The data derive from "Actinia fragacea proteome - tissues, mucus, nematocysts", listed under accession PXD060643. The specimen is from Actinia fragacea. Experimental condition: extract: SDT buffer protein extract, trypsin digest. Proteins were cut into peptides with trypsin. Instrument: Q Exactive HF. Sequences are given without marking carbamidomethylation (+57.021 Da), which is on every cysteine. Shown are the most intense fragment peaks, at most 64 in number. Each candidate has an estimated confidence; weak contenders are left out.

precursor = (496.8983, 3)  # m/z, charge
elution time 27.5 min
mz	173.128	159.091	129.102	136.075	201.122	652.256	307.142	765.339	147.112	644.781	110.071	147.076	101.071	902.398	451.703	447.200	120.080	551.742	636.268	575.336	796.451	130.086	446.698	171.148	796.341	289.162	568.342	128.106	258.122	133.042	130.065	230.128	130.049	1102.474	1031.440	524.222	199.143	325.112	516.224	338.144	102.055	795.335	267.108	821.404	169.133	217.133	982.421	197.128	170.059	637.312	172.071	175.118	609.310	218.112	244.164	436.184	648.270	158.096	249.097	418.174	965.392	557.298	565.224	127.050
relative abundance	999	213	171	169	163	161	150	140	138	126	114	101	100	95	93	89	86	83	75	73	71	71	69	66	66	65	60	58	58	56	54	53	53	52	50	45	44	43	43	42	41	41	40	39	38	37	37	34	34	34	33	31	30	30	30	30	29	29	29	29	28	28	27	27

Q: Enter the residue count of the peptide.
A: Peptide length = 12 residues.

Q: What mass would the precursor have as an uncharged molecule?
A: Applying (m/z − 1.00728) × 3 yields 1487.673 Da.

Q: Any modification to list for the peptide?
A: None.

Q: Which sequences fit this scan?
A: {"TVWAEHLSEECK": "firm"}

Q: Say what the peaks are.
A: 102.055 imm. E | 110.071 imm. H | 129.102 y_1-H2O | 130.086 y_1-NH3 | 133.042 imm. C(cam) | 147.112 y_1 | 159.091 imm. W | 173.128 a_2 | 201.122 b_2 | 230.128 int. WA-CO | 249.097 int. EH-H2O | 258.122 int. WA | 267.108 int. EH | 307.142 y_2 | 338.144 int. AEH | 418.174 y_3-H2O | 436.184 y_3 | 451.703 y_7^2 | 516.224 y_8^2 | 524.222 int. WAEH | 551.742 y_9^2 | 565.224 y_4 | 636.268 y_10-NH3^2 | 644.781 y_10^2 | 652.256 y_5 | 765.339 y_6 | 902.398 y_7 | 1031.440 y_8 | 1102.474 y_9

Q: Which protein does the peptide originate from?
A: 60S ribosomal protein L3-like (LOC116289539, A0A6P8HIE7, Actinia tenebrosa), residues 104 to 115.